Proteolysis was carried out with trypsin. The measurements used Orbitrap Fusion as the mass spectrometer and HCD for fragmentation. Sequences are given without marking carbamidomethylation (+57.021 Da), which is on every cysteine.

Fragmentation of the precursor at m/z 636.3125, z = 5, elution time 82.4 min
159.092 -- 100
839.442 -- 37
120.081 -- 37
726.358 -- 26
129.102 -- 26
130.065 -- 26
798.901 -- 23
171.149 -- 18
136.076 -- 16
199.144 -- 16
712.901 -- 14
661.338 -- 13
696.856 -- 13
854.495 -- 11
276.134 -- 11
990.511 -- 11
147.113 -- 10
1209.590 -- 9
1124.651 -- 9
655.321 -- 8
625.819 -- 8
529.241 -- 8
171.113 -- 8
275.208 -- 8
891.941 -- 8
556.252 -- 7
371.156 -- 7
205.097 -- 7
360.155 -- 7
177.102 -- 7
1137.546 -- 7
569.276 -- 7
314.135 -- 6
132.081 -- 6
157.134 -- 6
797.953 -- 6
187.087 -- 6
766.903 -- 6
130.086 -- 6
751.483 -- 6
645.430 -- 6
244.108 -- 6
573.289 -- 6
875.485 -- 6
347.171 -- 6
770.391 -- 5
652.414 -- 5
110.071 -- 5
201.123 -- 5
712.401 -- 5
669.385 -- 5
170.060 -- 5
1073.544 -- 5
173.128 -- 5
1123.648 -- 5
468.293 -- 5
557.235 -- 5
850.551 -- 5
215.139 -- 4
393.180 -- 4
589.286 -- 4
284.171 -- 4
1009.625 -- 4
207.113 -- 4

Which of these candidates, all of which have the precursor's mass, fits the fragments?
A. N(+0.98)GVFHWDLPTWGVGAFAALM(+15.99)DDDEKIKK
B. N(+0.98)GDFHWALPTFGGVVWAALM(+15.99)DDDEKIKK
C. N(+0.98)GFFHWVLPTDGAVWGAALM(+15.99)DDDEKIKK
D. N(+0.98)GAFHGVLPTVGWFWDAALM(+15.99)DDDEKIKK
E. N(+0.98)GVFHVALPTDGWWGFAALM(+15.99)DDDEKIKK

E.

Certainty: 95%
Assignments:
- y(1), 147.113
- y(2), 275.208
- y(5), 645.430
- y(7), 875.485
- y(8), 990.511
- y(9), 1137.546
- y(9)++, 569.276
- y(10)++, 625.819
- y(11)++, 661.338
- y(12)++, 696.856
- y(13)++, 770.391
- y(14)++, 798.901
- y(15)++, 891.941
- b(5), 556.252
- b(6), 655.321
- b(7), 726.358
- b(8), 839.442
- b(12), 1209.590
- y(1)-H2O, 129.102
- y(1)-NH3, 130.086
- y(9)-CH4SO, 1073.544
- y(14)-CH4SO++, 766.903
- int(VA), 171.113
- int(GF-CO), 177.102
- int(GF), 205.097
- int(GW), 244.108
- int(GFA), 276.134
- int(PTD), 314.135
- int(GFAA), 347.171
- int(PTDG), 371.156
- int(PTDGW), 557.235
- H immonium, 110.071
- F immonium, 120.081
- W immonium, 159.092